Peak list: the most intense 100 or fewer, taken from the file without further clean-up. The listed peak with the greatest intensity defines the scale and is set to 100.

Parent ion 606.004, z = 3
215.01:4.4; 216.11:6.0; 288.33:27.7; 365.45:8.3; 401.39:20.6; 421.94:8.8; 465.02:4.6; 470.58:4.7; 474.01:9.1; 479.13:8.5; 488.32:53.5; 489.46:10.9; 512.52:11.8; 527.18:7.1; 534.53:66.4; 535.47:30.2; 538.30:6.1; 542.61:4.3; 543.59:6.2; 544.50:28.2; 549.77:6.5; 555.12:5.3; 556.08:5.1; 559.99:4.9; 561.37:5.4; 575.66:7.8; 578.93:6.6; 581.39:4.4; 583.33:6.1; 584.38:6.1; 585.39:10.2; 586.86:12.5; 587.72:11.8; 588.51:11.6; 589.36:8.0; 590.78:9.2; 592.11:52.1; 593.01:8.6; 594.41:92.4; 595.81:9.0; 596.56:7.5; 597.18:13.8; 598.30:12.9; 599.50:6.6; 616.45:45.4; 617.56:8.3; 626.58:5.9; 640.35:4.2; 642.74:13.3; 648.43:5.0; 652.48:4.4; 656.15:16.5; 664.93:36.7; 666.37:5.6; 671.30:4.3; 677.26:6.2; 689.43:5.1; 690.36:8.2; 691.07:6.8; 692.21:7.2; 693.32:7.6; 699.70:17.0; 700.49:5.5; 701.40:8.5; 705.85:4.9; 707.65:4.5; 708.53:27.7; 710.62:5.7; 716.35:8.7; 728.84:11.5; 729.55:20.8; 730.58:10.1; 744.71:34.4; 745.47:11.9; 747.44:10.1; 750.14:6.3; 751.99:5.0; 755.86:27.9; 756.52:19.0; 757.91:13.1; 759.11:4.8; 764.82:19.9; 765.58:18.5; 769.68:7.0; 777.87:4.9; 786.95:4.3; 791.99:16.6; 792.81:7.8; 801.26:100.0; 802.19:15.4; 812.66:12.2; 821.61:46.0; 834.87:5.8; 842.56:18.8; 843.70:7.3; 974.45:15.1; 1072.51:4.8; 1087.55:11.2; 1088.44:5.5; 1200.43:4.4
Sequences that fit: {"NTSEEKWVLLQSLIR": "confident, 99%"}
Modified residues: none | Calculated monoisotopic mass: 1814.9890 Da | Intensity explained: 51% | Protein: Collectin-12 (CGI_10015627, K1QC58) | Residues: 64-78 | Taxon: Magallana gigas | Neutral mass: 1814.990 Da
Labelled peaks: 216.11 [b2], 288.33 [y2], 365.45 [y6++], 401.39 [y3], 421.94 [y7++], 488.32 [y4], 489.46 [y4 M+1], 534.53 [y13+++], 544.50 [b9++], 561.37 [b5], 592.11 [b10-H2O++], 616.45 [y5], 617.56 [y5 M+1], 656.15 [b11-H2O++], 664.93 [b11++], 689.43 [b6], 708.53 [b12++], 729.55 [y6], 730.58 [y6 M+1], 757.91 [y12++], 764.82 [b13++], 791.99 [y13-H2O++], 801.26 [y13++], 812.66 [b14-H2O++], 821.61 [b14++], 842.56 [y7], 843.70 [y7 M+1], 974.45 [b8], 1087.55 [b9], 1088.44 [b9 M+1]

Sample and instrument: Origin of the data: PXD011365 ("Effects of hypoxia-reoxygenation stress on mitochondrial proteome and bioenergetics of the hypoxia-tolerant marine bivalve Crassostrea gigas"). The origin of the sample is Magallana gigas. Conditions of this sample: material: gill mitochondria. Peptides were produced with trypsin as the protease. Fragmentation method: CID. Expect fragment mass errors of up to 0.5 m/z.